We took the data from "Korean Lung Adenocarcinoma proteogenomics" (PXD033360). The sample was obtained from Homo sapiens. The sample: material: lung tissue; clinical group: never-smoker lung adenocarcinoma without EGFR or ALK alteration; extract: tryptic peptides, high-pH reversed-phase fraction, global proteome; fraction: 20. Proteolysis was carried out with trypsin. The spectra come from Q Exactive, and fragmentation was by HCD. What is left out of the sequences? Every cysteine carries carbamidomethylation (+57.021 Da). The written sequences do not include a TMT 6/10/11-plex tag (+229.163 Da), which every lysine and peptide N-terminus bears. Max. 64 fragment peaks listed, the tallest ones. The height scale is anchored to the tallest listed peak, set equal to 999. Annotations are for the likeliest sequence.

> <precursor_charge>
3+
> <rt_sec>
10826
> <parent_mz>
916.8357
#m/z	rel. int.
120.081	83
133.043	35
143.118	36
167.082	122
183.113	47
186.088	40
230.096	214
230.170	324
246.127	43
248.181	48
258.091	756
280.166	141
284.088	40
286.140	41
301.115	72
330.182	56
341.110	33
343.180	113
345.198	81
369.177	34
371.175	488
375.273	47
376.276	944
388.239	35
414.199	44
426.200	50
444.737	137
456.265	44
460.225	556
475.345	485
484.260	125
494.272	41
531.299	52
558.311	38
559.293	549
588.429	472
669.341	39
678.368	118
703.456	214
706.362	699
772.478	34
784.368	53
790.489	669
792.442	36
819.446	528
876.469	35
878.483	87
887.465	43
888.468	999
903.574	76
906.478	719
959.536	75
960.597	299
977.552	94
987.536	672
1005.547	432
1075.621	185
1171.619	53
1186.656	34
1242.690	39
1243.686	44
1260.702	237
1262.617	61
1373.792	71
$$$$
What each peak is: b6-H2O+ at 888.468, y1+ at 376.276, int(PC) at 258.091, b6+ at 906.478, b4+ at 706.362, b7-H2O+ at 987.536, y5+ at 790.489, b2+ at 460.225, b3+ at 559.293, b5+ at 819.446, int(PCI) at 371.175, y2+ at 475.345, y3+ at 588.429, b7+ at 1005.547, cleaved tag at 230.170, y7+ at 960.597, y10+ at 1260.702, int(PC-CO) at 230.096, y4+ at 703.456, y8+ at 1075.621, int(PCIL) at 484.260, a4+ at 678.368, a7+ at 977.552, a6+ at 878.483, imm(F) at 120.081, b1+ at 345.198, y6+ at 903.574, int(GQN[+0.9840]) at 301.115, y11+ at 1373.792, a3+ at 531.299, int(LGQN[+0.9840]) at 414.199, y10-NH3+ at 1243.686, int(N[+0.9840]GI) at 286.140, int(GQ) at 186.088, int(PCILGQ) at 669.341, y10-H2O+ at 1242.690, imm(C(cam)) at 133.043, y9-NH3+ at 1186.656, y5-H2O+ at 772.478
Candidate sequences:
- DDVFLSVPCILGQN[+0.9840]GISDLVK 99%
Elemental formula: C117[13C]8H204N26[15N]2O38S; Calculated mass: 2747.4821 Da; Mass error: +1.1 ppm; Share of listed intensity explained: 89%; Backbone bonds with an ion: 17 of 20; From protein: L-lactate dehydrogenase A chain (LDHA, P00338); Protein positions: 285-305; Stretches of unproven order: P8-I10, G12-Q13